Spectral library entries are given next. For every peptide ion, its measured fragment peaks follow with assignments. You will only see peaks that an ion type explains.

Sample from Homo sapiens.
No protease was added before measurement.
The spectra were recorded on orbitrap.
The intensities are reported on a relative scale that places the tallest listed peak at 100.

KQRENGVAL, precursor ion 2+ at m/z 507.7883
[
- m/z 132.102 I 14 "y1+"
- m/z 203.139 I 11 "y2+"
- m/z 240.134 I 2 "b2-NH3+"
- m/z 320.164 I 3 "b5-NH3++"
- m/z 348.675 I 7 "b6-NH3++"
- m/z 397.717 I 2 "b7-H2O++"
- m/z 400.183 I 2 "internal-ENGV"
- m/z 413.261 I 1 "b3+"
- m/z 433.729 I 2 "b8-NH3++"
- m/z 442.241 I 3 "b8++"
- m/z 542.305 I 2 "b4+"
- m/z 656.348 I 5 "b5+"
- m/z 685.376 I 8 "a6+"
- m/z 695.359 I 2 "b6-H2O+"
- m/z 696.344 I 9 "b6-NH3+"
- m/z 713.368 I 38 "b6+"
- m/z 758.418 I 2 "y7+"
- m/z 784.445 I 100 "a7+"
- m/z 795.408 I 3 "b7-NH3+"
- m/z 812.437 I 19 "b7+"
- m/z 855.477 I 15 "a8+"
- m/z 868.461 I 2 "y8-H2O+"
- m/z 869.448 I 2 "y8-NH3+"
- m/z 883.477 I 2 "b8+"
- m/z 886.479 I 5 "y8+"
]
Confidence in the match: high, 99%

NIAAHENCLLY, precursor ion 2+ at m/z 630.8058
[
- m/z 110.071 I 66 "Imm-H"
- m/z 136.076 I 100 "Imm-Y"
- m/z 182.081 I 55 "y1+"
- m/z 200.139 I 56 "a2+"
- m/z 228.134 I 24 "b2+"
- m/z 507.266 I 21 "b5+"
- m/z 636.309 I 33 "b6+"
- m/z 750.352 I 23 "b7+"
- m/z 825.364 I 26 "a8+"
- m/z 853.361 I 97 "b8+"
- m/z 938.452 I 18 "a9+"
- m/z 966.444 I 36 "b9+"
]
Confidence in the match: high, 99%

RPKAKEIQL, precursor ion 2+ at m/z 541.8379
[
- m/z 112.087 I 12 "Imm-R-NH3"
- m/z 132.102 I 15 "y1+"
- m/z 242.150 I 39 "y2-H2O+"
- m/z 243.134 I 33 "y2-NH3+"
- m/z 254.161 I 13 "b2+"
- m/z 260.161 I 11 "y2+"
- m/z 291.199 I 11 "b5++"
- m/z 346.714 I 41 "b6-H2O++"
- m/z 355.719 I 15 "b6++"
- m/z 382.256 I 7 "b3+"
- m/z 412.260 I 40 "b7++"
- m/z 453.289 I 7 "b4+"
- m/z 581.388 I 14 "b5+"
- m/z 682.436 I 14 "a6+"
- m/z 692.419 I 18 "b6-H2O+"
- m/z 710.430 I 100 "b6+"
- m/z 795.521 I 95 "a7+"
- m/z 823.516 I 28 "b7+"
- m/z 933.558 I 23 "b8-H2O+"
- m/z 951.574 I 40 "b8+"
]
Confidence in the match: high, 99%

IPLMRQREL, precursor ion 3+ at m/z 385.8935
[
- m/z 112.087 I 2 "Imm-R-NH3"
- m/z 132.102 I 4 "y1+"
- m/z 183.149 I 15 "a2+"
- m/z 211.144 I 5 "b2+"
- m/z 243.134 I 1 "y2-H2O+"
- m/z 286.153 I 1 "internal-RE"
- m/z 351.206 I 2 "y5++"
- m/z 417.248 I 2 "y3+"
- m/z 464.757 I 2 "y7-NH3++"
- m/z 545.305 I 3 "y4+"
- m/z 684.378 I 6 "y5-NH3+"
- m/z 782.444 I 5 "internal-PLMRQR"
- m/z 815.418 I 22 "y6-NH3+"
- m/z 832.447 I 34 "y6+"
- m/z 928.503 I 18 "y7-NH3+"
- m/z 945.529 I 51 "y7+"
- m/z 1025.558 I 9 "y8-NH3+"
- m/z 1042.582 I 100 "y8+"
]
Confidence in the match: high, 99%

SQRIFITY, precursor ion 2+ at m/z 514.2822
[
- m/z 112.087 I 2 "Imm-R-NH3"
- m/z 120.081 I 24 "Imm-F"
- m/z 136.076 I 41 "Imm-Y"
- m/z 182.081 I 57 "y1+"
- m/z 187.144 I 4 "internal-IT-CO"
- m/z 197.128 I 1 "internal-IT-H2O"
- m/z 199.071 I 1 "b2-NH3+"
- m/z 215.139 I 5 "internal-IT"
- m/z 216.098 I 16 "b2+"
- m/z 233.165 I 5 "internal-IF-CO"
- m/z 243.146 I 1 "b4++"
- m/z 261.160 I 3 "internal-IF"
- m/z 265.119 I 6 "y2-H2O+"
- m/z 283.129 I 34 "y2+"
- m/z 316.679 I 2 "b5++"
- m/z 344.202 I 4 "a3+"
- m/z 355.172 I 9 "b3-NH3+"
- m/z 372.199 I 27 "b3+"
- m/z 457.288 I 10 "a4+"
- m/z 467.272 I 1 "b4-H2O+"
- m/z 468.256 I 8 "b4-NH3+"
- m/z 485.283 I 22 "b4+"
- m/z 604.356 I 70 "a5+"
- m/z 615.325 I 3 "b5-NH3+"
- m/z 632.351 I 89 "b5+"
- m/z 717.440 I 100 "a6+"
- m/z 745.435 I 38 "b6+"
- m/z 812.465 I 2 "y6+"
- m/z 818.488 I 22 "a7+"
- m/z 828.471 I 16 "b7-H2O+"
- m/z 846.483 I 5 "b7+"
]
Confidence in the match: high, 99%